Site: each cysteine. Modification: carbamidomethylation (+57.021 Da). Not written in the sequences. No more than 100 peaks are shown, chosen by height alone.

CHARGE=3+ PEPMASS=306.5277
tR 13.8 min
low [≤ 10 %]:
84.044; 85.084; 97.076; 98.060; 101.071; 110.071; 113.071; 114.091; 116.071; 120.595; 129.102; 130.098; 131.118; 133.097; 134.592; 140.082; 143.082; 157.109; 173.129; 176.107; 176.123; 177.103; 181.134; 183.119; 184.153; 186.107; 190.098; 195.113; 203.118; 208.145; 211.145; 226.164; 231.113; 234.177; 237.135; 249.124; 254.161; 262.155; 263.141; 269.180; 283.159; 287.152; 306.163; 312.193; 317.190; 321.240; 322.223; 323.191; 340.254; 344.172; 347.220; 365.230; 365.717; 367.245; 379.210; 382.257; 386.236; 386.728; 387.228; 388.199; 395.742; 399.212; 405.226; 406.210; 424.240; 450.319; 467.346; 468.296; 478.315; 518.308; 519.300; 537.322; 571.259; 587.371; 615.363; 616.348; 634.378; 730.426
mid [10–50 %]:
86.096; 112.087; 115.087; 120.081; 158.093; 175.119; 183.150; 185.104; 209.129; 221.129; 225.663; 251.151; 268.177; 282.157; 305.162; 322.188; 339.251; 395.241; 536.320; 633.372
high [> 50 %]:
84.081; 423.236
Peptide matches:
* KRPITFR (prob. 99%)
Calculated monoisotopic mass: 916.5607 Da
Error: +0.7 ppm
Explained intensity: 56%
Bond coverage: 6 of 6
Observed mass: 916.561 Da
Peak labels:
m/z 84.081: immonium K-NH3
m/z 85.084: immonium K-NH3 13C
m/z 86.096: immonium L/I
m/z 112.087: immonium R-NH3
m/z 120.081: immonium F
m/z 134.592: b2-NH3²⁺
m/z 157.109: y1-H2O
m/z 158.093: y1-NH3
m/z 175.119: y1
m/z 176.123: y1 13C
m/z 183.119: b3-NH3²⁺
m/z 203.118: y3-H2O²⁺
m/z 268.177: b2-NH3
m/z 269.180: b2-NH3 13C
m/z 312.193: internal-PIT
m/z 317.190: y5²⁺
m/z 322.188: y2
m/z 323.191: y2 13C
m/z 365.230: b3-NH3
m/z 367.245: internal-RPI
m/z 382.257: b3
m/z 386.236: y6-H2O²⁺
m/z 386.728: y6-NH3²⁺
m/z 387.228: y6-NH3²⁺ 13C
m/z 395.241: y6²⁺
m/z 395.742: y6²⁺ 13C
m/z 405.226: y3-H2O
m/z 406.210: y3-NH3
m/z 423.236: y3
m/z 424.240: y3 13C
m/z 468.296: internal-RPIT
m/z 478.315: b4-NH3
m/z 518.308: y4-H2O
m/z 536.320: y4
m/z 537.322: y4 13C
m/z 615.363: y5-H2O
m/z 616.348: y5-NH3
m/z 633.372: y5
m/z 634.378: y5 13C

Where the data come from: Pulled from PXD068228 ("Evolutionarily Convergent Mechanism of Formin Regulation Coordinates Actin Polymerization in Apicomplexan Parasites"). Species of origin: Toxoplasma gondii ME49. Sample conditions: strain: ME49; extract: in-gel tryptic digest. Proteins were proteolysed with trypsin. Source instrument: Orbitrap Eclipse.